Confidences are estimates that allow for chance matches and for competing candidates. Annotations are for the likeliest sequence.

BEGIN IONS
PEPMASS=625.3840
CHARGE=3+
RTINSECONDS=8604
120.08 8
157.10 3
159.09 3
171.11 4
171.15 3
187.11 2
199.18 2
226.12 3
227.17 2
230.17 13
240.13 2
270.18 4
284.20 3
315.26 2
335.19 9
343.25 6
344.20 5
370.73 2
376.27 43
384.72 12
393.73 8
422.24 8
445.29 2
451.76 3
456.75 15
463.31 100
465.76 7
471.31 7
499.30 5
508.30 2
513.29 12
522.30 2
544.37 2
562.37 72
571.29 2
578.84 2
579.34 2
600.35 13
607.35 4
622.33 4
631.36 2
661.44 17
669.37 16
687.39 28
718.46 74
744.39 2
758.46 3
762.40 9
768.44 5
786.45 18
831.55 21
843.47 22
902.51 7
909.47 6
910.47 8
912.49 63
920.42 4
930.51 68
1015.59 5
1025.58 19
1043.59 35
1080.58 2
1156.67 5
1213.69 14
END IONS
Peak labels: y1 = 376.27, y2 = 463.31, y3 = 562.37, y4 = 661.44, y5 = 718.46, y6 = 831.55, b1 = 343.25, b2 = 471.31, b3 = 600.35, b4 = 687.39, b5 = 786.45, b6 = 843.47, b7 = 930.51, b8 = 1043.59, b9 = 1156.67, b10 = 1213.69, y2-H2O = 445.29, y3-H2O = 544.37, b4-H2O = 669.37, b5-H2O = 768.44, b7-H2O = 912.49, b8-H2O = 1025.58, a1 = 315.26, a5 = 758.46, a7 = 902.51, a8 = 1015.59, internal-VG = 157.10, internal-IG = 171.11, internal-SV = 187.11, internal-II-CO = 199.18, internal-II = 227.17, internal-IGV = 270.18, internal-IIG = 284.20, intact tag = 230.17
Leading candidate: (tmt)-IQESVGSIIGVVSK(tmt) (high)
Molecular formula: C78[13C]8H150N18[15N]2O25
Precursor mass error: +0.6 ppm
Explained intensity: 82%
Backbone bonds with an ion: 13 of 13
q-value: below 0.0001
Protein: Hydroxysteroid 17-beta dehydrogenase 4 (HSD17B4, A0ABI7YI61)
Residues: 317-330
Precursor neutral mass: 1873.130 Da
Order not fixed by the main ion series: none

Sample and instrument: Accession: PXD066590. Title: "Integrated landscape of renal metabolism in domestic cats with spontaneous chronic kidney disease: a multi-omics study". Sample species: Felis catus. Sample details: material: kidney cortex. The digesting enzyme was trypsin. Acquired on Orbitrap Fusion Lumos.